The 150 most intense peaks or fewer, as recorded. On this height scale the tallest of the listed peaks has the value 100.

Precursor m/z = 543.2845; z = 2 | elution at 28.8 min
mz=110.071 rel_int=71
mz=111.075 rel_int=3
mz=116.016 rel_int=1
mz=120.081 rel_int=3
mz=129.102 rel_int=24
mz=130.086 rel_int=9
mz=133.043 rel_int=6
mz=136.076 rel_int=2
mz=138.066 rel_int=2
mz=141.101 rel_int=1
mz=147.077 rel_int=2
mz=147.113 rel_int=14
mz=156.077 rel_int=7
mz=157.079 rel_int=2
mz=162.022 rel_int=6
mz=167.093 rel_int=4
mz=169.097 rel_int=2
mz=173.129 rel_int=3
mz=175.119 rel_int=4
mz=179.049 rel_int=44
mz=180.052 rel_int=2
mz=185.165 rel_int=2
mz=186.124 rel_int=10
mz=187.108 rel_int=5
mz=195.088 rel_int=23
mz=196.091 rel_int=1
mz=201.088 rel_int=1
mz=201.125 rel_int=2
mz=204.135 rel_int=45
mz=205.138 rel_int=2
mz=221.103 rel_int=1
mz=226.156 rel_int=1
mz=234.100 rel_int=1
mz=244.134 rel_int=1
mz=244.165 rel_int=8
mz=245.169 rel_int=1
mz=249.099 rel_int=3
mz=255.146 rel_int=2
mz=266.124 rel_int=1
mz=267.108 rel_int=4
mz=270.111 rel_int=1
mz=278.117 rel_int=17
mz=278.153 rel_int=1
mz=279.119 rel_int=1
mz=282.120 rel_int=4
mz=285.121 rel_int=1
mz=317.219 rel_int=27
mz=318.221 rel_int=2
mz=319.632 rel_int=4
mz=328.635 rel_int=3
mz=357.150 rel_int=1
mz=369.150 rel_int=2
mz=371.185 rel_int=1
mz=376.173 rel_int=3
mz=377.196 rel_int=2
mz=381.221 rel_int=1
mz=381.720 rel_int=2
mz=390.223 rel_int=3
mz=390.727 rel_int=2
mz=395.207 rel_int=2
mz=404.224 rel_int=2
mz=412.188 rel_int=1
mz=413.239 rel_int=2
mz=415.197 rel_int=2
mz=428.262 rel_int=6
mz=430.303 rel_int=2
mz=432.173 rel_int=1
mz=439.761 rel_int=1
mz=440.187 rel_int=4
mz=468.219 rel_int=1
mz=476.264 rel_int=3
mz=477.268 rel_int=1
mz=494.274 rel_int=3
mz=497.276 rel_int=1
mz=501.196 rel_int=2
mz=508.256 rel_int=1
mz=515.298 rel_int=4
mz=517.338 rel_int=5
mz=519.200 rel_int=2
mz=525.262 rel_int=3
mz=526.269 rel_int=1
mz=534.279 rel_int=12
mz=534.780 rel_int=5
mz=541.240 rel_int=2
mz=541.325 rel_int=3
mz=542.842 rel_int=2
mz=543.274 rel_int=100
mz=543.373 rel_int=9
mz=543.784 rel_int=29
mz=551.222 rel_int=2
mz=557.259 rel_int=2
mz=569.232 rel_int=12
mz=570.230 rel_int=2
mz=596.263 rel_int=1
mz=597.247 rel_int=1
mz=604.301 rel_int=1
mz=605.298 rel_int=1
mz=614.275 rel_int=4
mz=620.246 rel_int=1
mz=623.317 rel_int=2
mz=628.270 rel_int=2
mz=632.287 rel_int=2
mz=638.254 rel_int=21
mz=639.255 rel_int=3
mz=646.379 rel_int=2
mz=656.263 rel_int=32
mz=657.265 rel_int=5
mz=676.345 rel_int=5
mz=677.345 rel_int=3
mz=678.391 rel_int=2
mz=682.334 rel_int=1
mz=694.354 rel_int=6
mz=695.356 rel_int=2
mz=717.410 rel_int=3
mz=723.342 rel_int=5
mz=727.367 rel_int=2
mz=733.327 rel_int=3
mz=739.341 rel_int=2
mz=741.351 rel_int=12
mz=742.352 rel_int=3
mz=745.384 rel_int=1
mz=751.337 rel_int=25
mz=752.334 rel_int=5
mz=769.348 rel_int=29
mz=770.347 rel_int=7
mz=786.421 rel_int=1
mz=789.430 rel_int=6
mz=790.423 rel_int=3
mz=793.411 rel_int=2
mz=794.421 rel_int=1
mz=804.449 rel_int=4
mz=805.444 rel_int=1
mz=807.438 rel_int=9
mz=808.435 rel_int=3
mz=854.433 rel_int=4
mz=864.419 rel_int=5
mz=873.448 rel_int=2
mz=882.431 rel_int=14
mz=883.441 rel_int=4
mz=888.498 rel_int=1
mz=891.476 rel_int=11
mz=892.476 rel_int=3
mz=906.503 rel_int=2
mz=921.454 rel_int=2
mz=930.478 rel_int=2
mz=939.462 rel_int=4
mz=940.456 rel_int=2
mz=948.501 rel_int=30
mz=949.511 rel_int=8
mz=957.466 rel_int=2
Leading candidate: HGSSAESILGK
Probability: 99%
PTMs: none
Theoretical neutral mass: 1084.5513 Da
Explained intensity: 57%
Bonds covered: 10 of 10
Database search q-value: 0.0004
From protein: Microsomal triglyceride transfer protein large subunit (mttp, A0A0R4IVV0)
Position in protein: 101-111
Neutral mass: 1084.554 Da
Specificity: one end was not made by the enzyme
Order not shown by the fragments: none
Explained peaks: 147.113 -> y1, 204.135 -> y2, 317.219 -> y3, 430.303 -> y4, 517.338 -> y5, 646.379 -> y6, 717.410 -> y7, 804.449 -> y8, 891.476 -> y9, 948.501 -> y10, 195.088 -> b2, 282.120 -> b3, 369.150 -> b4, 440.187 -> b5, 569.232 -> b6, 285.121 -> b6^2+, 656.263 -> b7, 328.635 -> b7^2+, 769.348 -> b8, 882.431 -> b9, 939.462 -> b10, 129.102 -> y1-H2O, 130.086 -> y1-NH3, 186.124 -> y2-H2O, 187.108 -> y2-NH3, 551.222 -> b6-H2O, 638.254 -> b7-H2O, 319.632 -> b7-H2O^2+, 751.337 -> b8-H2O, 376.173 -> b8-H2O^2+, 864.419 -> b9-H2O, 167.093 -> a2, 541.240 -> a6, 628.270 -> a7, 741.351 -> a8, 854.433 -> a9, 534.279 -> precursor-H2O^2+, 173.129 -> internal SI-CO, 201.088 -> internal AE, 201.125 -> internal SI, 110.071 -> immonium H, 111.075 -> immonium H M+1, 196.091 -> b2 M+1, 205.138 -> y2 M+1, 318.221 -> y3 M+1, 534.780 -> precursor-H2O^2+ M+1, 570.230 -> b6 M+1, 639.255 -> b7-H2O M+1, 657.265 -> b7 M+1, 742.352 -> a8 M+1, 752.334 -> b8-H2O M+1, 770.347 -> b8 M+1, 883.441 -> b9 M+1, 892.476 -> y9 M+1, 949.511 -> y10 M+1

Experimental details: Derived from Danio rerio. Tissue lysis in NP-40 buffer, reduction/alkylation, protein aggregation capture on magnetic beads, trypsin/LysC digestion, C18 desalting; nanoLC 50 cm C18, 195 min gradient, Orbitrap Exploris 480 DDA Top15 HCD. The sample: material: gut; genotype: wild type. The digesting enzyme was trypsin. Peptides were fragmented with HCD and the spectra were recorded on Orbitrap Exploris 480.